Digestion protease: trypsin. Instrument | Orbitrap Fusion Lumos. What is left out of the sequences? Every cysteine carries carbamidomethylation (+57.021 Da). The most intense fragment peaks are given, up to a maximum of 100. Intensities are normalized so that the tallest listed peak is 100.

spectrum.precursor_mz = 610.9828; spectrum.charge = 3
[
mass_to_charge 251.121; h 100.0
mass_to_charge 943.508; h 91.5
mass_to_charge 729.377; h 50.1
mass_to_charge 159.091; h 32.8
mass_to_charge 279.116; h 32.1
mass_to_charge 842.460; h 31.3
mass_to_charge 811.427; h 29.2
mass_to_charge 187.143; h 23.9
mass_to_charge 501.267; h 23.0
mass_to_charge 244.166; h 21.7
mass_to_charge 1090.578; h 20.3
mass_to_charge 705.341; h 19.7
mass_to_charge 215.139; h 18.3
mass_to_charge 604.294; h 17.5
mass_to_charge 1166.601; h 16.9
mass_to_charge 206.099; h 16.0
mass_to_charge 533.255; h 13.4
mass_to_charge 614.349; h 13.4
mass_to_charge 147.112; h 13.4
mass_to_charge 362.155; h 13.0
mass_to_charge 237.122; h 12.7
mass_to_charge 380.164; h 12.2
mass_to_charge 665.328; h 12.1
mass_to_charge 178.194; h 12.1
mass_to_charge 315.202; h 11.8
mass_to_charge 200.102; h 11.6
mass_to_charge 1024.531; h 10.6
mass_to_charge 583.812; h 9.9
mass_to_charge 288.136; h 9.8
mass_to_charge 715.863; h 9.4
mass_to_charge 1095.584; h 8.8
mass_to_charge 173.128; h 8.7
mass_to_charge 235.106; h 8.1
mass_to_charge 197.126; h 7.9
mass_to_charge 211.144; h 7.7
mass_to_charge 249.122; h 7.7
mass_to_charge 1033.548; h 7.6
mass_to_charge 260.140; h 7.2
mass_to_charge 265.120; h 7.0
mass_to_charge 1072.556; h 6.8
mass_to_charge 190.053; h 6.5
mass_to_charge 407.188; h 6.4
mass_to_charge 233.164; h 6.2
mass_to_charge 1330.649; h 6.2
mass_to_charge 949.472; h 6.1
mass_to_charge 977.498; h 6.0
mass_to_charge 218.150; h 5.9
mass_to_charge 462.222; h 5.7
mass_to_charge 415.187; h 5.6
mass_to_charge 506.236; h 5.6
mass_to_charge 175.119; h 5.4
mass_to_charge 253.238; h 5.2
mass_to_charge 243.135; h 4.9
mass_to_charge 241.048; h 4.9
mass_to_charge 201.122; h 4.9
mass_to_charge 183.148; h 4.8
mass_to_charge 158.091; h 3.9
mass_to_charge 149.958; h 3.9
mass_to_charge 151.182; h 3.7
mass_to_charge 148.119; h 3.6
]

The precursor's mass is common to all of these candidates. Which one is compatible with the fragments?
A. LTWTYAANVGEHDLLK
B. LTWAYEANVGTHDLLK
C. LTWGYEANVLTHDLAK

The answer is A.

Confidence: 0.99
Assignments: 147.11 -> y1; 159.09 -> Imm-W; 187.14 -> y3²⁺; 197.13 -> b2-H2O; 215.14 -> b2; 407.19 -> int(TYAA); 583.81 -> y11²⁺; 665.33 -> b5; 715.86 -> y13²⁺; 811.43 -> y7; 1024.53 -> y9; 1095.58 -> y10; 1166.60 -> y11